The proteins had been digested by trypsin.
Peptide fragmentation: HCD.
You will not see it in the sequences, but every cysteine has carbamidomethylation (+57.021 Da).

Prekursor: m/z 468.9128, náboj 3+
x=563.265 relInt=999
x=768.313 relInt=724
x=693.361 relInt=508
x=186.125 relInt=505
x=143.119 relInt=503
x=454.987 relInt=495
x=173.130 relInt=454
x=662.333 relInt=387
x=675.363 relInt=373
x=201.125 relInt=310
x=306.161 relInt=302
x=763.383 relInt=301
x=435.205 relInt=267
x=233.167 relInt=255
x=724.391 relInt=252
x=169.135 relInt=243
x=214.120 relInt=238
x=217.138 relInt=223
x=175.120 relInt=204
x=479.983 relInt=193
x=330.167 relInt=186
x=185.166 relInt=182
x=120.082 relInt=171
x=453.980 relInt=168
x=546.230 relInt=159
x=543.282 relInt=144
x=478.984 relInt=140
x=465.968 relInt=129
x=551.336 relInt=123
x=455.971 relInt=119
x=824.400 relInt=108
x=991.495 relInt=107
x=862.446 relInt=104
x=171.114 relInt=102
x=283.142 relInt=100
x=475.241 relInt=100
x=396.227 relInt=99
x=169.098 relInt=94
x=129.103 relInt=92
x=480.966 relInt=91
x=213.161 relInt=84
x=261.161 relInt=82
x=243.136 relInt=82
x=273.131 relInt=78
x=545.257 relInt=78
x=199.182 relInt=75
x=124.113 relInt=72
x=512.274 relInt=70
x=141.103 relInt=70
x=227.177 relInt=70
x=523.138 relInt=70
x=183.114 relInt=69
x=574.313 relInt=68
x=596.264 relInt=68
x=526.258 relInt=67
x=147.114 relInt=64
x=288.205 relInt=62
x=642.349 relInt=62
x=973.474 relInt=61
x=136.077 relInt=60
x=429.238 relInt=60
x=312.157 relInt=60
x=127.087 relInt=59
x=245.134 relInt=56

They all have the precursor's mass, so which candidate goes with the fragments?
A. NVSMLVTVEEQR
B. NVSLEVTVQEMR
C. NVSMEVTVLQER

Option B, NVSLEVTVQEMR. Matched b and y ions by option: 2 for A, 11 for B and 2 for C.

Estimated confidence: 0.99
What each peak is: 175.120 -> y1 | 306.161 -> y2 | 435.205 -> y3 | 563.265 -> y4 | 662.333 -> y5 | 763.383 -> y6 | 862.446 -> y7 | 991.495 -> y8 | 214.120 -> b2 | 543.282 -> b5 | 642.349 -> b6 | 545.257 -> y4-H2O | 273.131 -> y4-H2O^2 | 283.142 -> b3-H2O | 396.227 -> b4-H2O | 526.258 -> b5-NH3 | 186.125 -> a2 | 312.157 -> SLE-H2O internal | 330.167 -> SLE internal | 429.238 -> VSLE internal